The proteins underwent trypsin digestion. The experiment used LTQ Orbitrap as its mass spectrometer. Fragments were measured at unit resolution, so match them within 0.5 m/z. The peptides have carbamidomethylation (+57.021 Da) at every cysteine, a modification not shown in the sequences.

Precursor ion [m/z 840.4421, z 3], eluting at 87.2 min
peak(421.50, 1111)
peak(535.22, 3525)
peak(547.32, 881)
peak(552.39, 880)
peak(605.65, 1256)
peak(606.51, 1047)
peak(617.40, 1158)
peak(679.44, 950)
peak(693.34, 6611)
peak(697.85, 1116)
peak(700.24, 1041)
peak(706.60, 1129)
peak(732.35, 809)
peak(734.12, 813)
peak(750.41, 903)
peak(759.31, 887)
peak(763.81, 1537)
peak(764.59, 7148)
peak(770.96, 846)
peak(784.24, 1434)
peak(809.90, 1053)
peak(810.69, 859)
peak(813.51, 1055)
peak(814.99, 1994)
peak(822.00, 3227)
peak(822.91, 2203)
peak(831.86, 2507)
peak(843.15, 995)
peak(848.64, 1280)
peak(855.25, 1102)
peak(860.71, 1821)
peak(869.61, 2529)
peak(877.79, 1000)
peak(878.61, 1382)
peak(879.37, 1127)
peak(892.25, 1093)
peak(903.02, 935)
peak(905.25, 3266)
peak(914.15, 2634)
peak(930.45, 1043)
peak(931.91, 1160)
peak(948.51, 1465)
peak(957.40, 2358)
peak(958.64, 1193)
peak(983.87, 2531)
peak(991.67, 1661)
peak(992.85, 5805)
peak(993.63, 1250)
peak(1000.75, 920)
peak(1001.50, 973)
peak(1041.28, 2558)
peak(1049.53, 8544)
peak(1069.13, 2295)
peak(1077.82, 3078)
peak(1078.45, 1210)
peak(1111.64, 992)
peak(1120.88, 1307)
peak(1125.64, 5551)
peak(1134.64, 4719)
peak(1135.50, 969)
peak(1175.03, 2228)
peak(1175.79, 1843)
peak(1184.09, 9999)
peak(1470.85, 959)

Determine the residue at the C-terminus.
Lysine, symbol K.

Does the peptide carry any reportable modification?
Yes. Reportable: a heavy SILAC label on K23.

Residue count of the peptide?
Its length is 23 residues.

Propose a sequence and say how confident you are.
ILQNSHGVEEEYQDLASALGLVK(+6.02) (0.99)

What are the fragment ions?
535.22 y5
750.41 b7
700.24 b12^2
822.00 b14^2
878.61 b15^2
957.40 b17^2
1049.53 b19^2
1077.82 b20^2
1134.64 b21^2
1184.09 b22^2
732.35 b7-H2O
869.61 b15-H2O^2
948.51 b17-H2O^2
1069.13 b20-H2O^2
1125.64 b21-H2O^2
693.34 y7 or b6
764.59 y8 or b13^2
914.15 y17^2 or b16^2
992.85 b18^2 or y10

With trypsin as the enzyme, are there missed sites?
None present.

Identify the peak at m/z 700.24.
The peak at m/z 700.24 is b12^2: the first 12 residues (ILQNSHGVEEEY), charge 2+.

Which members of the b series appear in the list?
b7, b12, b14, b15, b17, b19, b20, b21 and b22.